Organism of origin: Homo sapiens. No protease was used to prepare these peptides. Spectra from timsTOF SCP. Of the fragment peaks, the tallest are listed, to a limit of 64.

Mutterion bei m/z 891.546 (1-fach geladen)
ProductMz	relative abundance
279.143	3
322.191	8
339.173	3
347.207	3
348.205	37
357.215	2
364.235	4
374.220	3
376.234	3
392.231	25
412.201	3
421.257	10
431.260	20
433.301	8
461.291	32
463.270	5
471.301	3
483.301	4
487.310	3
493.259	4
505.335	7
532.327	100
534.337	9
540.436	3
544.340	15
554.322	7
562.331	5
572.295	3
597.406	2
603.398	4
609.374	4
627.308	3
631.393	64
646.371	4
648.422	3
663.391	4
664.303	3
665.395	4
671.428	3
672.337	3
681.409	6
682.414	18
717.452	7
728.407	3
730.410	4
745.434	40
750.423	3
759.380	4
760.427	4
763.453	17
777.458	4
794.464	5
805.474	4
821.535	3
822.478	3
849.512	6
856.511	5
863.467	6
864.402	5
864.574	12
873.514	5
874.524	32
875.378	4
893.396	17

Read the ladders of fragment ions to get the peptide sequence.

The uncharged mass of the precursor at m/z 891.546 (1+) is 890.539 Da.

We read the y series from the C-terminus, starting from water plus a proton (19.018):
y? 431.260: +412.242 = a stretch that the mass alone does not identify
y? 544.340: +113.080 = L/I
y? 681.409: +137.069 = H
Remainder from the last y ion to MH+: 210.14 = a gap that fits L/I + P (order open)

We read the b series from the N-terminus, starting from a proton (1.007):
b? 348.205: +347.198 = a stretch that the mass alone does not identify
b? 461.291: +113.086 = L/I
b? 532.327: +71.036 = A
b? 631.393: +99.066 = V
b? 745.434: +114.041 = N
What remains between the final b ion and the whole peptide (MH+, less water)? 128.10 = K

What the steps support is [210.14 Da]HLAVNK; they leave the rest open. L is written for L/I.

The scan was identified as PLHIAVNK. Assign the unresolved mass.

The gap of 210.14 is PL, calculated 210.137.
Peptide mass: 890.534 Da (calculated).

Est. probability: 99%
Peaks accounted for:
322.19 → internal HIA
348.21 → b3
364.24 → internal LHI
421.26 → internal HIAV
431.26 → y4
461.29 → b4
532.33 → b5
544.34 → y5
603.40 → a6
631.39 → b6
681.41 → y6
728.41 → b7-NH3
745.43 → b7
777.46 → y7-NH3
794.46 → y7
873.51 → parent-H2O
874.52 → parent-NH3